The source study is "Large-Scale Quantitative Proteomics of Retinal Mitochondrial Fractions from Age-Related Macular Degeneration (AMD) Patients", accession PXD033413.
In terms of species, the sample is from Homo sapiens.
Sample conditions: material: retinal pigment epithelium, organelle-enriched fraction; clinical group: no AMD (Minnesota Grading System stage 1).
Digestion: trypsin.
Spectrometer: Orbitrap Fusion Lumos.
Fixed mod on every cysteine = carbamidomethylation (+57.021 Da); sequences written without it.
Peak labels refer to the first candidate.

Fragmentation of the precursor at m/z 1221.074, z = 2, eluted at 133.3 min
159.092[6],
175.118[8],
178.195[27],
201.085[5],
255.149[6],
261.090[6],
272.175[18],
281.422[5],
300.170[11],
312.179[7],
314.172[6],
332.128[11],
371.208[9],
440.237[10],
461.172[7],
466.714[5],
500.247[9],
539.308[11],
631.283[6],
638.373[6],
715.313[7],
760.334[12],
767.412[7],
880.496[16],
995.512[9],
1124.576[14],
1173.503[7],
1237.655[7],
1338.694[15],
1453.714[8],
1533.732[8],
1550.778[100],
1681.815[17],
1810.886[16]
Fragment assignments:
175.12: y1+ +R
312.18: y2+ +H
440.24: y3+ +Q
539.31: y4+ +V
638.37: y5+ +V
767.41: y6+ +E
880.50: y7+ +L
995.51: y8+ +D
1124.58: y9+ +E
1237.66: y10+ +L
1338.69: y11+ +T
1453.71: y12+ +D
1550.78: y13+ +P
1681.82: y14+ +M
1810.89: y15+ +E
300.17: b2+ +WL
371.21: b3+ +A
500.25: b4+ +E
631.28: b5+ +M
760.33: b6+ +E
1533.73: y13-NH3+
272.18: a2+
201.09: AE internal
261.09: EM internal
314.17: LAE internal
332.13: AEM internal
461.17: AEME internal
159.09: immonium W
First choice: WLAEMEMPDTLEDLEVVQHR [0.99]
Chemical formula: C106H165N27O35S2 | Share of listed intensity explained: 87% | Bond coverage: 18 of 19 | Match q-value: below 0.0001 | Protein's organism: Homo sapiens | Order not shown by the fragments: W1-L2